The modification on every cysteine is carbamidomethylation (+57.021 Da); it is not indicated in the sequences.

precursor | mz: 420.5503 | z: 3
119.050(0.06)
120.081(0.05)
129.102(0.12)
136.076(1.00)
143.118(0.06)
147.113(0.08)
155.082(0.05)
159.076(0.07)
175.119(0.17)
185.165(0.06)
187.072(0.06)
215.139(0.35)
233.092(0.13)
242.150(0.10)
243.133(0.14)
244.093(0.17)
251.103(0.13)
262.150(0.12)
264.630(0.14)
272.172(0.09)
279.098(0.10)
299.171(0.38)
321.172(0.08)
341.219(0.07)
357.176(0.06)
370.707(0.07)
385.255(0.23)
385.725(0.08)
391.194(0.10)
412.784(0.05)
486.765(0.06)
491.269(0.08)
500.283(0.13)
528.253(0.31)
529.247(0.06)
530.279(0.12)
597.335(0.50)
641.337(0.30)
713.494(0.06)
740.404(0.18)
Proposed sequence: YDAGLVIHESR
Est. probability: 0.99
Modifications: none; Formula: C55H86N16O18; Monoisotopic mass: 1258.6306 Da; Intensity explained: 52%; Bonds covered: 7 of 10; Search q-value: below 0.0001; Protein's organism: Frankia alni
Marked peaks:
| m/z | ion |
|---|---|
| 136.076 | immonium Y |
| 528.253 | y4 |
| 641.337 | y5 |
| 740.404 | y6 |
| 175.119 | y1 |
| 244.093 | int DAG |
| 264.630 | y4^2+ |
| 251.103 | a2 |
| 262.150 | y2 |
| 242.150 | int AGL |
| 279.098 | b2 |
| 391.194 | y3 |
| 321.172 | y5^2+ |
| 159.076 | int DA-CO |
| 341.219 | int AGLV |
| 370.707 | y6^2+ |
| 357.176 | int DAGL |
| 187.072 | int DA |

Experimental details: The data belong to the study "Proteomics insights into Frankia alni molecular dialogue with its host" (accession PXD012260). Organism: Frankia alni ACN14a. Experimental condition: strain: ACN14a. Digestion was done with trypsin. Data were collected on Q Exactive.